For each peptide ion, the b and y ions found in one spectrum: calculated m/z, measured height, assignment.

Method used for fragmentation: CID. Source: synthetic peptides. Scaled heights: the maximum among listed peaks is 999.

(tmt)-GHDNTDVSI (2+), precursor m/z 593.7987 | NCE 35
219.134=40 y2+;
318.202=10 y3+;
327.164=20 b4++;
377.688=30 b5++;
424.251=20 b2+;
435.201=999 b6++;
484.735=679 b7++;
528.251=420 b8++;
534.277=10 y5+;
539.278=40 b3+;
648.320=10 y6+;
653.320=30 b4+;
754.368=30 b5+;
869.395=90 b6+;
968.464=110 b7+

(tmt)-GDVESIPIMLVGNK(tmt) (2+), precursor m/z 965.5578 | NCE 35
376.276=50 y1+;
402.219=190 b2+;
490.319=40 y2+;
501.287=70 b3+;
502.312=10 y7++;
547.340=240 y3+;
630.330=210 b4+;
646.409=130 y4+;
717.362=410 b5+;
759.493=110 y5+;
830.446=490 b6+;
890.533=130 y6+;
927.498=30 b7+;
1003.617=20 y7+;
1040.583=80 b8+;
1100.670=999 y8+;
1171.623=80 b9+;
1213.754=70 y9+;
1284.707=80 b10+;
1300.786=120 y10+;
1383.776=90 b11+;
1429.829=60 y11+;
1440.797=20 b12+;
1528.897=80 y12+;
1554.840=20 b13+

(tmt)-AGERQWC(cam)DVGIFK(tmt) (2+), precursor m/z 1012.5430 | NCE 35
376.276=130 y1+;
487.271=40 b3+;
523.344=170 y2+;
616.788=50 b8++;
636.428=40 y3+;
643.372=50 b4+;
693.450=160 y4+;
694.833=60 b10++;
751.375=60 b11++;
769.411=190 y10++;
771.431=20 b5+;
792.518=879 y5+;
824.909=60 b12++;
833.932=30 y11++;
862.443=40 y12++;
907.545=60 y6+;
957.510=40 b6+;
1067.576=40 y7+;
1117.541=20 b7+;
1232.568=999 b8+;
1253.655=50 y8+;
1331.636=100 b9+;
1381.714=50 y9+;
1388.658=50 b10+;
1501.742=130 b11+;
1537.815=30 y10+;
1648.810=110 b12+;
1666.857=50 y11+;
1723.879=20 y12+

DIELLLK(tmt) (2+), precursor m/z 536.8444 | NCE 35
229.118=30 b2+;
358.161=80 b3+;
376.276=999 y1+;
422.789=110 y5++;
471.245=290 b4+;
489.360=959 y2+;
584.329=749 b5+;
602.444=250 y3+;
697.413=819 b6+;
715.528=60 y4+;
844.570=40 y5+

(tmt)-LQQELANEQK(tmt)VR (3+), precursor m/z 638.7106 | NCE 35
274.187=28 y2+;
316.226=14 y3++;
343.254=194 b1+;
380.256=375 y4++;
444.777=83 y5++;
471.313=194 b2+;
501.798=111 y6++;
537.317=125 y7++;
593.859=846 y8++;
599.371=153 b3+;
631.445=28 y3+;
658.380=83 y9++;
722.409=180 y10++;
728.414=611 b4+;
759.504=69 y4+;
786.439=500 y11++;
820.972=472 b10++;
841.498=194 b5+;
870.506=999 b11++;
888.546=42 y5+;
912.535=125 b6+;
1002.589=83 y6+;
1026.578=69 b7+;
1073.626=69 y7+;
1155.621=166 b8+;
1186.711=28 y8+;
1283.679=28 b9+;
1315.753=28 y9+

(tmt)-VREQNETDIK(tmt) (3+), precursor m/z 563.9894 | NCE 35
243.174=42 b2++;
307.695=70 b3++;
329.239=42 b1+;
371.724=56 b4++;
376.276=380 y1+;
428.746=84 b5++;
485.340=56 b2+;
489.360=999 y2+;
493.267=324 b6++;
538.793=28 y7++;
543.791=183 b7++;
601.304=915 b8++;
604.387=253 y3+;
614.382=28 b3+;
657.846=113 b9++;
681.365=42 y9++;
705.434=310 y4+;
742.441=14 b4+;
834.477=42 y5+;
948.520=14 y6+;
985.526=28 b6+;
1201.601=42 b8+

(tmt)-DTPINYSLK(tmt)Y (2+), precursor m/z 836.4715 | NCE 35
345.197=420 b1+;
446.245=360 b2+;
539.339=260 y2+;
543.298=20 b3+;
613.853=10 y8++;
652.423=140 y3+;
656.382=170 b4+;
664.377=20 y9++;
739.455=340 y4+;
745.935=999 b9++;
770.425=230 b5+;
902.518=240 y5+;
933.488=220 b6+;
1016.561=320 y6+;
1020.520=140 b7+;
1129.646=70 y7+;
1133.604=140 b8+;
1226.698=819 y8+;
1327.746=360 y9+

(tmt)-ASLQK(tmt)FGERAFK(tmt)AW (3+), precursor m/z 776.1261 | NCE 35
301.207=150 b1+;
388.239=150 b2+;
493.824=150 b5++;
501.323=200 b3+;
504.303=549 y6++;
567.358=150 b6++;
568.824=100 y7++;
595.869=150 b7++;
597.335=250 y8++;
629.382=200 b4+;
633.392=200 y3+;
660.390=450 b8++;
670.869=200 y9++;
738.440=599 b9++;
780.461=100 y4+;
847.493=150 b11++;
849.498=250 y10++;
851.498=450 y5+;
913.528=400 y11++;
970.070=350 y12++;
986.640=150 b5+;
1007.599=350 y6+;
1013.586=999 y13++;
1026.122=50 b12++;
1061.641=150 b13++;
1133.708=100 b6+;
1193.663=100 y8+;
1319.772=300 b8+;
1340.731=50 y9+